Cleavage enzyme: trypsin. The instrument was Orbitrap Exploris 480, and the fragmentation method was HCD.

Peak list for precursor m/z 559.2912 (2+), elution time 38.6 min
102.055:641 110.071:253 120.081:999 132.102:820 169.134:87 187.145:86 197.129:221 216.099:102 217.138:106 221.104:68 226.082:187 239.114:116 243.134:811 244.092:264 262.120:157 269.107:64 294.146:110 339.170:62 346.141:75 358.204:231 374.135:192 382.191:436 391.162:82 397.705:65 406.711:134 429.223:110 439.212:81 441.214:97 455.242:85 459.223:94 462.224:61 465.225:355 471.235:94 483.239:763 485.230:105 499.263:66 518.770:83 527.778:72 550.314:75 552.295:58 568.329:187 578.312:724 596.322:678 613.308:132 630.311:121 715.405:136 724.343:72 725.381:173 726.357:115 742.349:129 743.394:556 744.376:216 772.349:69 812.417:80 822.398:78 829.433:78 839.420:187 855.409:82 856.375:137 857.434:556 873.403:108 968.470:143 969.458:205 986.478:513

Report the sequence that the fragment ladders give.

At charge 2+, a precursor m/z of 559.2912 gives a neutral mass of 1116.568 Da.

We read the b series from the N-terminus, starting from a proton (1.007):
b? 382.191: +381.184 = a gap (residues unknown)
b? 483.239: +101.048 = T
b? 596.322: +113.083 = L/I
b? 743.394: +147.072 = F
b? 857.434: +114.040 = N
b? 986.478: +129.044 = E
From the end of the b ladder to the whole peptide (MH+, less water): 113.09 = L/I

Result: (381.184 Da)TLFNEL, incomplete where a mass is shown. Mass does not tell L from I, so L stands for either.

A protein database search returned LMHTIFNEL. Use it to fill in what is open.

381.184 = LMH (calculated 381.183)
Whole peptide: calculated 1116.564 Da, measured 1116.568.

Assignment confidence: confident, 99%
Peak labels: 120.081 Imm-F; 132.102 y1; 243.134 y2-H2O; 483.239 b4; 578.312 b5-H2O; 596.322 b5; 102.055 Imm-E; 743.394 b6; 857.434 b7; 986.478 b8; 382.191 b3; 465.225 b4-H2O; 244.092 internal-NE; 110.071 Imm-H; 969.458 b8-NH3; 839.420 b7-H2O; 568.329 a5; 226.082 internal-NE-H2O; 725.381 b6-H2O; 262.120 internal-FN; 968.470 b8-H2O; 239.114 internal-HT; 429.223 b7²⁺; 217.138 a2; 485.230 b8-NH3²⁺; 216.099 internal-NE-CO; 455.242 a4; 391.162 internal-FNE; 221.104 internal-HT-H2O; 269.107 internal-MH